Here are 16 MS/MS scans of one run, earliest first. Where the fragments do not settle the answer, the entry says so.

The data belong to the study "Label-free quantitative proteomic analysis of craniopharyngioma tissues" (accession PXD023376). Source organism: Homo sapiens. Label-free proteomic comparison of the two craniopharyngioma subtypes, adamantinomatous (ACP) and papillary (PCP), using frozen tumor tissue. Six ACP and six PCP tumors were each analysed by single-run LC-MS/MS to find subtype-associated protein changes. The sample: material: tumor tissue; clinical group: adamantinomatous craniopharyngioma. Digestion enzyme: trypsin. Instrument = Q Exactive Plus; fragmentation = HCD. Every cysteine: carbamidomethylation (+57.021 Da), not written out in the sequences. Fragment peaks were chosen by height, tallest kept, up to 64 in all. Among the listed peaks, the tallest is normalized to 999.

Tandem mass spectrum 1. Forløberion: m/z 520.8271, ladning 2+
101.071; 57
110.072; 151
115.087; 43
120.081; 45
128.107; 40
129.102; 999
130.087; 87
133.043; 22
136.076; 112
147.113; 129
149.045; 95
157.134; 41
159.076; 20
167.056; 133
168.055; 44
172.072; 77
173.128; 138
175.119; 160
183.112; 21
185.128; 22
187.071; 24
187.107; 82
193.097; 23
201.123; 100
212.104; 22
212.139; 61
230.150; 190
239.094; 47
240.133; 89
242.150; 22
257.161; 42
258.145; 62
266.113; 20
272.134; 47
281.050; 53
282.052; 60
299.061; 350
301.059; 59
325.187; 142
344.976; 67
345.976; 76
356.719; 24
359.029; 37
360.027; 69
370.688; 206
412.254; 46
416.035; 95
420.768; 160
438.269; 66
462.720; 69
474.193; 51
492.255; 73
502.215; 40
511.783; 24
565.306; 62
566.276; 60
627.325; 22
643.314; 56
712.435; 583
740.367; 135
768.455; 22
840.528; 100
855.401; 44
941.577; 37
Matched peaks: {"147.113": "y1 +K", "712.435": "y6", "356.719": "y6++", "840.528": "y7 +K", "420.768": "y7++", "941.577": "y8 +T", "201.123": "b2 +VT", "129.102": "y1-H2O", "130.087": "y1-NH3", "257.161": "y2-H2O", "258.145": "y2-NH3", "412.254": "y7-NH3++", "183.112": "b2-H2O", "173.128": "a2", "325.187": "int PVQ", "438.269": "int PVQI", "101.071": "imm. Q"}
Top candidate: VTKPVQIQK
Confidence: almost certain
Calculated monoisotopic mass: 1039.6390 Da | Bond coverage: 4 of 8 | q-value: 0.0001

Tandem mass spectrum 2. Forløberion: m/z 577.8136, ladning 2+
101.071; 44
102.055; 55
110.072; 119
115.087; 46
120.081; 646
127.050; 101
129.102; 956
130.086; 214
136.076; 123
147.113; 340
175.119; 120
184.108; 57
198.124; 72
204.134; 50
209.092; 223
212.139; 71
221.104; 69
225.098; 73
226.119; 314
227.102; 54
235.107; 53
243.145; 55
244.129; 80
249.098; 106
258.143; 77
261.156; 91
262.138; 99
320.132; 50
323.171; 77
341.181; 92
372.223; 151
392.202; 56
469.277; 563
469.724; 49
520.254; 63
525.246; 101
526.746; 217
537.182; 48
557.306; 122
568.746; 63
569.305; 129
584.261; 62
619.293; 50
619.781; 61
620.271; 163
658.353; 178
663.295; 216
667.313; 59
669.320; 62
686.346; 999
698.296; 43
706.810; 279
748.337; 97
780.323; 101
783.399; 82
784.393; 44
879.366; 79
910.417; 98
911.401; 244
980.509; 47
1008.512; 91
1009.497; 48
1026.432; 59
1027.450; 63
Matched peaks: {"147.113": "y1 +K", "372.223": "y3 +PQ", "469.277": "y4 +P", "557.306": "b5", "686.346": "b6 +E", "783.399": "b7 +P", "392.202": "b7++", "1008.512": "b9 +PQ", "129.102": "y1-H2O", "130.086": "y1-NH3", "258.143": "y2-NH3", "980.509": "y9-H2O", "669.320": "b6-NH3", "658.353": "a6", "323.171": "int PPQ", "101.071": "imm. Q", "102.055": "imm. E"}
Top candidate: RETGLEPPQK
Confidence: highly likely
Calculated monoisotopic mass: 1153.6091 Da | Bond coverage: 4 of 9 | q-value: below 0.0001

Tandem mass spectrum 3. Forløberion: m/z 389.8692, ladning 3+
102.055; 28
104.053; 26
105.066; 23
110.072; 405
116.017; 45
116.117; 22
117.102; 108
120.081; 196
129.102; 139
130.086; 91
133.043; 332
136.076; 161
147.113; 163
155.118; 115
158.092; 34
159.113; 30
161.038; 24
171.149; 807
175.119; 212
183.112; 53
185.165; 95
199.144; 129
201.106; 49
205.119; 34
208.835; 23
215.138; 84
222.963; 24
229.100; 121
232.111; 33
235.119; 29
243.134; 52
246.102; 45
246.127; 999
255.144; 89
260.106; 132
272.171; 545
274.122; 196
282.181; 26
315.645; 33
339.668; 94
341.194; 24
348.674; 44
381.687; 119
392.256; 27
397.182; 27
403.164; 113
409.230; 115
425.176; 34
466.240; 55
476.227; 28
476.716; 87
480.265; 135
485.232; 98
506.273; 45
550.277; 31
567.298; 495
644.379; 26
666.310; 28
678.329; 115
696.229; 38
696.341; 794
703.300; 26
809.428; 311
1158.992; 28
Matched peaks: {"175.119": "y1 +R", "272.171": "y2 +P", "409.230": "y3 +H", "205.119": "y3++", "480.265": "y4 +A", "567.298": "y5 +S", "696.341": "y6 +E", "348.674": "y6++", "809.428": "y7 +L", "485.232": "y8++ +C", "199.144": "b2 +VV", "158.092": "y1-NH3", "255.144": "y2-NH3", "550.277": "y5-NH3", "678.329": "y6-H2O", "339.668": "y6-H2O++", "476.227": "y8-H2O++", "476.716": "y8-NH3++", "171.149": "a2", "215.138": "int LE-CO", "232.111": "int VC-CO", "235.119": "int HP", "243.134": "int LE", "246.127": "int CL-CO", "260.106": "int VC", "274.122": "int CL", "403.164": "int CLE", "425.176": "int ESAH", "102.055": "imm. E", "110.072": "imm. H", "133.043": "imm. C(cam)"}
Top candidate: VVCLESAHPR
Confidence: almost certain
Calculated monoisotopic mass: 1166.5866 Da | Bond coverage: 8 of 9 | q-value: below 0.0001

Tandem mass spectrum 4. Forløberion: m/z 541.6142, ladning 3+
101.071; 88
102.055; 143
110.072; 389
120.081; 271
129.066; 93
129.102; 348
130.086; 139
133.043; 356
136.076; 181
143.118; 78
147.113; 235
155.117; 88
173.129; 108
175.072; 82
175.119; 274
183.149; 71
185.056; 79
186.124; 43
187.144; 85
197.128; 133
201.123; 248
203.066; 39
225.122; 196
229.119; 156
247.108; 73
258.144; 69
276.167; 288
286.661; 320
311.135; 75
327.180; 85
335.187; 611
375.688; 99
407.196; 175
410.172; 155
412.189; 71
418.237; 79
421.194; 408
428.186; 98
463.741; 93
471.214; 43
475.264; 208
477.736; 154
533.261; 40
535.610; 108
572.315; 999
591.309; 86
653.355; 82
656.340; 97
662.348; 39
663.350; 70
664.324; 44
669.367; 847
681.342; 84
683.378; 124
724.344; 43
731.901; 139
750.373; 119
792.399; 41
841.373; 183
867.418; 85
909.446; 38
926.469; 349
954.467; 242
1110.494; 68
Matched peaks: {"175.119": "y1 +R", "418.237": "y4 +GSV", "475.264": "y5 +G", "572.315": "y6 +P", "286.661": "y6++", "669.367": "y7 +P", "335.187": "y7++", "683.378": "y13++", "731.901": "y14++ +P", "471.214": "b4", "841.373": "b7 +PIC", "421.194": "b7++", "954.467": "b8 +L", "477.736": "b8++", "664.324": "b6-NH3", "412.189": "b7-H2O++", "133.043": "a1", "926.469": "a8", "535.610": "prec-H2O+++"}
Top candidate: CPGRPICLPPGGSVR
Confidence: almost certain
Calculated monoisotopic mass: 1621.8181 Da | Bond coverage: 9 of 14 | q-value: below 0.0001

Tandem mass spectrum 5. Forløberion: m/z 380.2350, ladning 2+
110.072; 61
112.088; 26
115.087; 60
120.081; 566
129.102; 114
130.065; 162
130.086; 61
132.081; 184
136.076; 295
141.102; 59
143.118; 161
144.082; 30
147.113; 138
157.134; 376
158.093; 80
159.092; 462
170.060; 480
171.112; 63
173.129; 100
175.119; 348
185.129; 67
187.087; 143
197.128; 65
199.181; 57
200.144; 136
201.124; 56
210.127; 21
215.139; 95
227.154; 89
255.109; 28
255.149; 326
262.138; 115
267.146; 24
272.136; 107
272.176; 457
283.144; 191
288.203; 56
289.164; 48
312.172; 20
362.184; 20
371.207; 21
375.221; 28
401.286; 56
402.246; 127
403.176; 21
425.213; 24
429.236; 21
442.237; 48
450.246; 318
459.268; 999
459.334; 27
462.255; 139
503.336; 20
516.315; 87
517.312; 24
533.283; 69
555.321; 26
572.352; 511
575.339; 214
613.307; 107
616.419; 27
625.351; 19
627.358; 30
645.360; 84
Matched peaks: {"147.113": "y1 +K", "262.138": "y2 +D", "375.221": "y3 +L", "462.255": "y4 +S", "575.339": "y5 +L", "185.129": "b2 +AI", "129.102": "y1-H2O", "130.086": "y1-NH3", "157.134": "a2"}
Top candidate: AILSLDK
Confidence: highly likely
Calculated monoisotopic mass: 758.4538 Da | Bond coverage: 5 of 6 | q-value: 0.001

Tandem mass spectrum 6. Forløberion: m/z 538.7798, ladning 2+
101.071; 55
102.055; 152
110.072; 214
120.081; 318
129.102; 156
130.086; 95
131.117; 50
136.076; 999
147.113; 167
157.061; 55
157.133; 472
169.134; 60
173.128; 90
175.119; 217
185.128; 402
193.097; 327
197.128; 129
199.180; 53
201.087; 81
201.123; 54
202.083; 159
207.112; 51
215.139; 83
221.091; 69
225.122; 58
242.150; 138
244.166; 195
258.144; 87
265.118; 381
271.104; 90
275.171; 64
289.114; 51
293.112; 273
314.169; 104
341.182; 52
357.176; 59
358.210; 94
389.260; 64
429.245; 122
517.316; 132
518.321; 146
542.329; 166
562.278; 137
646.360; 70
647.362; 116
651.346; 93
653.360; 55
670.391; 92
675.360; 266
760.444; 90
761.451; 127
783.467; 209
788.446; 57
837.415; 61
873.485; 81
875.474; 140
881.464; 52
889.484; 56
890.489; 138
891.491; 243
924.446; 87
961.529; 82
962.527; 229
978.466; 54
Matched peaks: {"175.119": "y1 +R", "562.278": "y4 +NCI", "675.360": "y5 +L", "788.446": "y6 +L", "875.474": "y7 +S", "202.083": "b2 +SN", "289.114": "b3 +S", "429.245": "y7-H2O++", "271.104": "b3-H2O"}
Top candidate: SNSLLNCIR
Confidence: highly likely
Calculated monoisotopic mass: 1075.5444 Da | Bond coverage: 5 of 8 | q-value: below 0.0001
Probably co-isolated: YELQLANPK, 2+, precursor 538.29. Ions: y1 147.113, y2 244.166, b2 293.112, y3 358.210, y5 542.329, y6 670.391, y7 783.467

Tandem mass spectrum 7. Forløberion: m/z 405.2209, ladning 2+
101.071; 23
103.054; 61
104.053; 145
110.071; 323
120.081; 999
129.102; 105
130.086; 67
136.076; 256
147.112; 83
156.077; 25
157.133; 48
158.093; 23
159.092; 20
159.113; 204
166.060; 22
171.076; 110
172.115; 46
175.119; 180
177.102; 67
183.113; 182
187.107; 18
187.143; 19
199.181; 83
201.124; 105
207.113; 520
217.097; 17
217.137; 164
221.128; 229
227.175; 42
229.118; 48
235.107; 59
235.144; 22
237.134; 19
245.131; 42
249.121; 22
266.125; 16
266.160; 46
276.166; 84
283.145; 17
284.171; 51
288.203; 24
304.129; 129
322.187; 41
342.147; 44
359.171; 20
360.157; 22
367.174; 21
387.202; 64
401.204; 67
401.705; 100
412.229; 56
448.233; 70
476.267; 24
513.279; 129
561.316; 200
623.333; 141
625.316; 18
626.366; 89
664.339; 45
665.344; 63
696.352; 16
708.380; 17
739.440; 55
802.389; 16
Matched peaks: {"175.119": "y1 +R", "288.203": "y2 +L", "476.267": "y4 +MG", "623.333": "y5 +F", "187.107": "b2 +SV", "158.093": "y1-NH3", "159.113": "a2", "104.053": "imm. M", "120.081": "imm. F"}
Top candidate: SVFMGLR
Confidence: less likely

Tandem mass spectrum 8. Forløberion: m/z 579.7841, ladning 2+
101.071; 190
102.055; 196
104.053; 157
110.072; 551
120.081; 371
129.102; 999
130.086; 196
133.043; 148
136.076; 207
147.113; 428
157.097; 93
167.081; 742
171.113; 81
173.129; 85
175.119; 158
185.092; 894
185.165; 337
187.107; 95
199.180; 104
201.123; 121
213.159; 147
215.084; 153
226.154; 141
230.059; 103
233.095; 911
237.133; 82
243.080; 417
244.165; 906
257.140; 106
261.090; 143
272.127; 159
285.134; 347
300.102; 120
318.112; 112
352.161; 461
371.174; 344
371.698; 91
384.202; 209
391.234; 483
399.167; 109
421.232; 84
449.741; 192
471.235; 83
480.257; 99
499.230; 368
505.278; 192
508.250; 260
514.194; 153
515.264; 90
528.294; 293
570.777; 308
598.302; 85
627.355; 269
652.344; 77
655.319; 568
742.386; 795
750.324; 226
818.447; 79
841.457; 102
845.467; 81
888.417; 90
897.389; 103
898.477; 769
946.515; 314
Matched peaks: {"147.113": "y1 +K", "244.165": "y2 +P", "391.234": "y3 +F", "528.294": "y4 +H", "627.355": "y5 +V", "742.386": "y6 +D", "371.698": "y6++", "841.457": "y7 +V", "421.232": "y7++", "898.477": "y8 +G", "449.741": "y8++", "515.264": "y9++ +M", "261.090": "b2 +EM", "318.112": "b3 +G", "129.102": "y1-H2O", "130.086": "y1-NH3", "226.154": "y2-H2O", "243.080": "b2-H2O", "300.102": "b3-H2O", "399.167": "b4-H2O", "514.194": "b5-H2O", "750.324": "b7-H2O", "897.389": "b8-H2O", "102.055": "a1", "233.095": "a2", "570.777": "prec-H2O++", "157.097": "int GV", "237.133": "int VH", "257.140": "int HF-CO", "285.134": "int HF", "352.161": "int DVH", "384.202": "int VHF", "499.230": "int DVHF", "104.053": "imm. M", "110.072": "imm. H", "120.081": "imm. F"}
Top candidate: EMGVDVHFPK
Confidence: almost certain
Calculated monoisotopic mass: 1157.5539 Da | Bond coverage: 9 of 9 | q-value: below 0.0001

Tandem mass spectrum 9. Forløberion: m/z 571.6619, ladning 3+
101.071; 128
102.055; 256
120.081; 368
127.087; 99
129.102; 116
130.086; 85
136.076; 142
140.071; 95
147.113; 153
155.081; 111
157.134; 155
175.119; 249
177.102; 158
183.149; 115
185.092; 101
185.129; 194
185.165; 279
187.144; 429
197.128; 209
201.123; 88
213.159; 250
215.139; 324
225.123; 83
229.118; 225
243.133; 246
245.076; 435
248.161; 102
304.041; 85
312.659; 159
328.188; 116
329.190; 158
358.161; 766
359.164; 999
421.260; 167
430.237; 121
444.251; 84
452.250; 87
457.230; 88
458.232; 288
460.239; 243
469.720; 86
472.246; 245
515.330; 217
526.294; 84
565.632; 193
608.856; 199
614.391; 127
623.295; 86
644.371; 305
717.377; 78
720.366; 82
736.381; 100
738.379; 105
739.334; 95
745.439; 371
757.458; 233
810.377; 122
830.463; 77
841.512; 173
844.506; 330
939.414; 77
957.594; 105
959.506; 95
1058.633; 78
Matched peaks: {"147.113": "y1 +K", "614.391": "y5", "745.439": "y6 +M", "844.506": "y7 +V", "957.594": "y8 +L", "1058.633": "y9 +T", "608.856": "y11++ +SA", "129.102": "y1-H2O", "130.086": "y1-NH3", "738.379": "b8-H2O", "101.071": "a1"}
Top candidate: QTGPISATLVMTRPIK
Confidence: highly likely
Calculated monoisotopic mass: 1711.9655 Da | Bond coverage: 7 of 15 | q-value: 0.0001

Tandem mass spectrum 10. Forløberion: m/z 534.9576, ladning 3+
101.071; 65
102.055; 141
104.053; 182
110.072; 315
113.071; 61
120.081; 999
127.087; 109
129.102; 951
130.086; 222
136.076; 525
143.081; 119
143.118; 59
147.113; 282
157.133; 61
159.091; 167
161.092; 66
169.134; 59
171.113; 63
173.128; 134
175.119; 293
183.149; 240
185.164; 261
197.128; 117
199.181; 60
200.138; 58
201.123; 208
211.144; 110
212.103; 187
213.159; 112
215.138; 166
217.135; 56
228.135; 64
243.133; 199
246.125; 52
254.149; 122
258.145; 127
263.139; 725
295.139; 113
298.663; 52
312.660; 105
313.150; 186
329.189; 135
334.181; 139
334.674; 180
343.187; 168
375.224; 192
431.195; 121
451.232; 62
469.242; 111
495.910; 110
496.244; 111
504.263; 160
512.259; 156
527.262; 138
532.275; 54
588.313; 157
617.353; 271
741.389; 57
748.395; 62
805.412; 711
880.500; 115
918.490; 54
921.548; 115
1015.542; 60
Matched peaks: {"147.113": "y1 +K", "375.224": "y3 +VE", "504.263": "y4 +E", "617.353": "y5 +L", "748.395": "y6 +M", "805.412": "y7 +G", "918.490": "y8 +I", "1015.542": "y9 +P", "588.313": "b5", "343.187": "b6++ +P", "129.102": "y1-H2O", "130.086": "y1-NH3", "258.145": "y2-H2O", "451.232": "y8-NH3++", "334.181": "b6-H2O++", "334.674": "b6-NH3++", "295.139": "int PNT-H2O", "313.150": "int PNT", "431.195": "int GMLE", "102.055": "imm. E", "104.053": "imm. M", "120.081": "imm. F"}
Top candidate: FKPNTPIGMLEVEK
Confidence: almost certain
Calculated monoisotopic mass: 1601.8487 Da | Bond coverage: 8 of 13 | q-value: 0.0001

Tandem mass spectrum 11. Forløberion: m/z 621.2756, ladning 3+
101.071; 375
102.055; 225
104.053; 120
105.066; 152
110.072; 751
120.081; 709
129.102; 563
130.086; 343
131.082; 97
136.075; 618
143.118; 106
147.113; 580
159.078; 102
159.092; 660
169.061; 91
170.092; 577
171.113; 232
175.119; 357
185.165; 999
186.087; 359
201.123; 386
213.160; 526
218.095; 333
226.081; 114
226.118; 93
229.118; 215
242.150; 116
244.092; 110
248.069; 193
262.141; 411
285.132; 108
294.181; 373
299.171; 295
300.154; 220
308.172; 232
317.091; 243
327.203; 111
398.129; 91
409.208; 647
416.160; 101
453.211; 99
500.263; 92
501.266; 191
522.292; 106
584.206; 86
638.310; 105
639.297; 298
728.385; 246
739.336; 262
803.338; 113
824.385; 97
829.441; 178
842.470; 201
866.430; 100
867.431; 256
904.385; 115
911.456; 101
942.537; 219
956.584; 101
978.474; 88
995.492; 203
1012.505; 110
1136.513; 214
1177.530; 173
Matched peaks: {"147.113": "y1 +K", "262.141": "y2 +D", "409.208": "y3 +F", "803.338": "y6 +FCS", "904.385": "y7 +T", "248.069": "b2 +SC", "129.102": "y1-H2O", "130.086": "y1-NH3", "317.091": "b3-H2O", "416.160": "b4-H2O", "226.118": "int GPA", "120.081": "imm. F"}
Top candidate: SCSVPTGPATTFCSFDK
Confidence: highly likely
Calculated monoisotopic mass: 1860.8022 Da | Bond coverage: 6 of 16 | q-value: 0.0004

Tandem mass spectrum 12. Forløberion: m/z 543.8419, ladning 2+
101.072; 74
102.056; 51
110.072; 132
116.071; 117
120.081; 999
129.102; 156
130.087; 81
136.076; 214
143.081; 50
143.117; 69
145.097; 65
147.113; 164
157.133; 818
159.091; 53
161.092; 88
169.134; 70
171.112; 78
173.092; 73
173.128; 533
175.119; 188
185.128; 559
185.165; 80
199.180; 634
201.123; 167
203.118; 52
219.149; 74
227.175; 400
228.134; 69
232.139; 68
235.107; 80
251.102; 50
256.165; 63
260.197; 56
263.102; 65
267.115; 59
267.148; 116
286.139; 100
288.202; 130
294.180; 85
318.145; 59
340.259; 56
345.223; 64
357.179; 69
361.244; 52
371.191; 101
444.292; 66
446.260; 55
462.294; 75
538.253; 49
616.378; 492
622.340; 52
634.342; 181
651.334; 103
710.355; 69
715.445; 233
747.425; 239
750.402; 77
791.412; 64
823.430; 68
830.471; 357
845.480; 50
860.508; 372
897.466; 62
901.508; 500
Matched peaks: {"147.113": "y1 +K", "260.197": "y2 +L", "361.244": "y3 +T", "462.294": "y4 +T", "634.342": "y6 +GD", "747.425": "y7 +L", "860.508": "y8 +I", "227.175": "b2 +II", "340.259": "b3 +I", "129.102": "y1-H2O", "130.087": "y1-NH3", "199.180": "a2", "286.139": "int LGD"}
Top candidate: IIILGDTTLK
Confidence: almost certain
Calculated monoisotopic mass: 1085.6696 Da | Bond coverage: 7 of 9 | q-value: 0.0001
Probably co-isolated: ALADVATVLGR, 2+, precursor 543.32. Ions: y1 175.119, b2 185.128, y2 232.139, b3 256.165, y3 345.223, b4 371.191, y4 444.292, y6 616.378, y7 715.445, y8 830.471, y9 901.508

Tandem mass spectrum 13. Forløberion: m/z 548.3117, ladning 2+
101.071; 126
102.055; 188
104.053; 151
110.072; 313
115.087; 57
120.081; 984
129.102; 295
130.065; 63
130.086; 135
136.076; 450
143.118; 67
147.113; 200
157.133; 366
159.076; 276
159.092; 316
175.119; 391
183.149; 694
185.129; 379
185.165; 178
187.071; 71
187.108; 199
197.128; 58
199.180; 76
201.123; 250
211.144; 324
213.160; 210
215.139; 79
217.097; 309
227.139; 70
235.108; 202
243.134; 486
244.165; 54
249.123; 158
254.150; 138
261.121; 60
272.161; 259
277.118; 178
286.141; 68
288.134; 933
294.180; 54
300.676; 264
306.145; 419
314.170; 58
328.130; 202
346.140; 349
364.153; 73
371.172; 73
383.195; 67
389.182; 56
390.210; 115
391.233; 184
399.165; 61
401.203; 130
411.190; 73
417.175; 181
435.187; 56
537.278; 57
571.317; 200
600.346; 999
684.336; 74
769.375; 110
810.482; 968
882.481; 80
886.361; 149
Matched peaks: {"175.119": "y1 +R", "390.210": "y3 +SQ", "600.346": "y5 +PL", "300.676": "y5++", "810.482": "y7 +PL", "286.141": "b3 +DGL", "383.195": "b4 +P", "101.071": "imm. Q"}
Top candidate: DGLPLPLSQR
Confidence: almost certain
Calculated monoisotopic mass: 1094.6084 Da | Bond coverage: 5 of 9 | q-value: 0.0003

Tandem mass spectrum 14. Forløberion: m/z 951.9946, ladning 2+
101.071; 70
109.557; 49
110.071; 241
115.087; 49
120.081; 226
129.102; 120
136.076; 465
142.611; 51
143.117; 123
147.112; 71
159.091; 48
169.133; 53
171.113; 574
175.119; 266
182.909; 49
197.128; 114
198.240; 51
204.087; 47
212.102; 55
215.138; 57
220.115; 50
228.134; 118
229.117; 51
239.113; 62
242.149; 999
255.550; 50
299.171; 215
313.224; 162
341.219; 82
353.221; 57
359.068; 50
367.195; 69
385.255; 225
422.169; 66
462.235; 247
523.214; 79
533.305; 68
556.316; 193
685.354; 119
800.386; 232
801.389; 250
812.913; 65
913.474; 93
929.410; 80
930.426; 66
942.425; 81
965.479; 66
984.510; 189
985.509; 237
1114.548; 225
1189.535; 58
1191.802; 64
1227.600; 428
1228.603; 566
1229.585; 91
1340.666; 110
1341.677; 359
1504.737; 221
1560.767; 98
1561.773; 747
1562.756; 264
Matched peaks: no assignments
Top candidate: unassigned

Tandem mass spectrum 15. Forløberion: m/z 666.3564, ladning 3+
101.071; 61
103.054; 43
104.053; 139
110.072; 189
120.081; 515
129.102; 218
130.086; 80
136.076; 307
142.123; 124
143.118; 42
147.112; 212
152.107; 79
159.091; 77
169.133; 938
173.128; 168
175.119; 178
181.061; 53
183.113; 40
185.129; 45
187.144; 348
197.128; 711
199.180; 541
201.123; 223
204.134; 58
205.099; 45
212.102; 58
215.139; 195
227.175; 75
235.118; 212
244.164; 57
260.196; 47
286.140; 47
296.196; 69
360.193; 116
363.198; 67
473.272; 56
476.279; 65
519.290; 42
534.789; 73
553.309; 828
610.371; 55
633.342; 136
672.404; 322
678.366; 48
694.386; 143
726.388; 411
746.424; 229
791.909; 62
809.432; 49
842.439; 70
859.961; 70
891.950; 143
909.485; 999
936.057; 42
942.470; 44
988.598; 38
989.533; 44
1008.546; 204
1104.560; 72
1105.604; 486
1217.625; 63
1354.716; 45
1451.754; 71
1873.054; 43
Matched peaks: {"175.119": "y1 +R", "363.198": "y3 +ST", "476.279": "y4 +I", "672.404": "y6 +PV", "989.533": "y9 +GM[+15.9949]L", "1104.560": "y10 +D", "1354.716": "y12 +HI", "1451.754": "y13 +P", "726.388": "y13++", "791.909": "y14++ +M", "842.439": "y15++ +T", "891.950": "y16++ +V", "215.139": "b2 +LT", "694.386": "y13-CH4SO++", "859.961": "y16-CH4SO++", "197.128": "b2-H2O", "296.196": "b3-H2O", "187.144": "a2", "286.140": "int IDG", "104.053": "imm. M", "110.072": "imm. H"}
Top candidate: LTVTMPHIDGM[+15.9949]LPVISTR
Confidence: almost certain
Calculated monoisotopic mass: 1996.0486 Da | Bond coverage: 11 of 17 | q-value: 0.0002
Probably co-isolated: LLPVYLNCVLK, 2+, precursor 666.39. Ions: y1 147.112, b2 227.175, y2 260.196, y5 633.342, y6 746.424, y7 909.485, y8 1008.546, y9 1105.604

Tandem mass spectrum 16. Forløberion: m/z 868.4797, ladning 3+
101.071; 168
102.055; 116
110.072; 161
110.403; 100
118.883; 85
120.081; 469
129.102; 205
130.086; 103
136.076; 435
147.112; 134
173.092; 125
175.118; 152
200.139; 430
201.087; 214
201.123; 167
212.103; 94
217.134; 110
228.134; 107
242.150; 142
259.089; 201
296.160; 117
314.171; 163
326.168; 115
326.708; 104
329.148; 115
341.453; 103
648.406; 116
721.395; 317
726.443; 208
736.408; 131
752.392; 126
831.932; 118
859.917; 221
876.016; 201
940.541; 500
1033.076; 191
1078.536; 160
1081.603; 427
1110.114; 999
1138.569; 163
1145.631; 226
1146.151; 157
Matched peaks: {"175.118": "y1 +R", "726.443": "y12++", "876.016": "y15++ +LAD", "940.541": "y16++ +E", "1033.076": "y18++ +GQ", "1081.603": "y19++ +P", "1110.114": "y20++ +G", "1145.631": "y21++ +A", "201.087": "b2 +EA", "314.171": "b3 +L", "296.160": "b3-H2O", "102.055": "a1", "173.092": "a2", "212.103": "int GPG", "242.150": "int QL", "101.071": "imm. Q", "120.081": "imm. F"}
Top candidate: EALAGPGQELADRPPIAIFQLIQR
Confidence: highly likely
Calculated monoisotopic mass: 2602.4231 Da | Bond coverage: 9 of 23 | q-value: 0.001